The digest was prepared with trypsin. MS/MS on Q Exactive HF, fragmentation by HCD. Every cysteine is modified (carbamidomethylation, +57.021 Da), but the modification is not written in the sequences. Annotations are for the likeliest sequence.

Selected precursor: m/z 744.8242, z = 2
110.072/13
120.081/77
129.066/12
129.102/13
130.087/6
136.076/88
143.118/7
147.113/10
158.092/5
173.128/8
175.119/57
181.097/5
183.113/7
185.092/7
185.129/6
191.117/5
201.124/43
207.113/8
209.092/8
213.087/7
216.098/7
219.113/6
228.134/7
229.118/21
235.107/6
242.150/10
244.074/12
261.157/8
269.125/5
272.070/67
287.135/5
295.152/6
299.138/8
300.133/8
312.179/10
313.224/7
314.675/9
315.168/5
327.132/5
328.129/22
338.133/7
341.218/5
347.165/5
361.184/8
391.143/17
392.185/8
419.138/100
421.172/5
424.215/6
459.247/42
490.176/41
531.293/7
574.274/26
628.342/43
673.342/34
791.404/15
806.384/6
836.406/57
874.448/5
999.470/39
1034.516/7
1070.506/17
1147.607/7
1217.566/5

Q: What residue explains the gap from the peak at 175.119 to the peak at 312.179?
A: A gap of 137.060 fits histidine (H), residue mass 137.059.

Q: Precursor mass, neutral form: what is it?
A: The m/z less the proton mass (1.00728), all multiplied by 2, is 1487.634 Da.

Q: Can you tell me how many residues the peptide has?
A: Residue count: 11.

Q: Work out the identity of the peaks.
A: 175.119 -> y1 +R, 312.179 -> y2 +H, 459.247 -> y3 +F, 574.274 -> y4 +D, 673.342 -> y5 +V, 836.406 -> y6 +Y, 999.470 -> y7 +Y, 1070.506 -> y8 +A, 1217.566 -> y9 +F, 272.070 -> b2 +[Gln->pyro-Glu]-QC, 419.138 -> b3 +F, 490.176 -> b4 +A, 158.092 -> y1-NH3, 295.152 -> y2-NH3, 244.074 -> a2, 391.143 -> a3, 191.117 -> int FA-CO, 207.113 -> int AY-CO, 219.113 -> int FA, 235.107 -> int AY, 299.138 -> int YY-CO, 327.132 -> int YY, 110.072 -> immonium H, 120.081 -> immonium F, 136.076 -> immonium Y

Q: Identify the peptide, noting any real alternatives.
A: [Gln->pyro-Glu]-QCFAYYVDFHR
Certainty: 99%
Alternatives: -
Probable co-eluting peptide: DLYANTVLSGGTTM[Oxidation]YPGIADR, charge 3, m/z 744.36; its peaks: 229.118 -> b2, 361.184 -> y3, 392.185 -> b3, 531.293 -> y5, 628.342 -> y6, 791.404 -> y7, 1034.516 -> b10